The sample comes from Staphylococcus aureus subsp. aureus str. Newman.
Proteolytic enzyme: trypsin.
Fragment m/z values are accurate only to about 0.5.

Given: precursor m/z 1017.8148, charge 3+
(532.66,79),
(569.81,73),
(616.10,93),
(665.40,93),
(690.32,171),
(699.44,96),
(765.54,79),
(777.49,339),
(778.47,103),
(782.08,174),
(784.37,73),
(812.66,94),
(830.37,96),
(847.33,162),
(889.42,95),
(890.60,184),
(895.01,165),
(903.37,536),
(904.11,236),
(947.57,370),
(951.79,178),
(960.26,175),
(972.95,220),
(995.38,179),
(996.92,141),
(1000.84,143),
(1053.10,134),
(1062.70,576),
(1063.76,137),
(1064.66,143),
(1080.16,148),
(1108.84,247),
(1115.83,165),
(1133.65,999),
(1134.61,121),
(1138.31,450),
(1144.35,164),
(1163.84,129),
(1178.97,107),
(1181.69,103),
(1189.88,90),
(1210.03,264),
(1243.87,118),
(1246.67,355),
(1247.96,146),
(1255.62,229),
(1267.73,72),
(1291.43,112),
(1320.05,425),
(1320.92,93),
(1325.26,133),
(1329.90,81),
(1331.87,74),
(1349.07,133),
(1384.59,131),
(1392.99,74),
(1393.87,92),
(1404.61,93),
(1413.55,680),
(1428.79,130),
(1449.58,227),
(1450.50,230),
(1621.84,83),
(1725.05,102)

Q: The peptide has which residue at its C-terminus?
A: Lysine, written K.

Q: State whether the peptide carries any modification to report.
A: Yes, as follows: a heavy SILAC label on K10 and a heavy SILAC label on K26.

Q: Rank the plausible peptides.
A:
- LIEDYMQDVK(+8)GDENFIADGLSFEQMK(+8), very high, 99%

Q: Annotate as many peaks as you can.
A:
- y5+, 690.32
- y6+, 777.49
- y7+, 890.60
- y8+, 947.57
- y9+, 1062.70
- y10+, 1133.65
- y11+, 1246.67
- y12+, 1393.87
- y17++, 972.95
- y19++, 1080.16
- y20++, 1144.35
- y21++, 1210.03
- y22++, 1291.43
- y23++, 1349.07
- y24++, 1413.55
- b6+, 765.54
- b14++, 830.37
- b15++, 903.37
- b16++, 960.26
- b18++, 1053.10
- b20++, 1138.31
- b21++, 1181.69
- b23++, 1320.05
- b25++, 1449.58
- y6+ isotope, 778.47
- y9+ isotope, 1063.76
- y10+ isotope, 1134.61

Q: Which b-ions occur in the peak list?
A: b6, b14, b15, b16, b18, b20, b21, b23 and b25.

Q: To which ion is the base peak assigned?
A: That peak, m/z 1133.65, is y10+: the last 10 residues (ADGLSFEQMK), charge 1+.

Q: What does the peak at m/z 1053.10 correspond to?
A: m/z 1053.10 is due to b18++, that is, the first 18 residues (LIEDYMQDVKGDENFIAD), charge 2+.

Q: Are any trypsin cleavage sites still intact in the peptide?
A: No site was missed.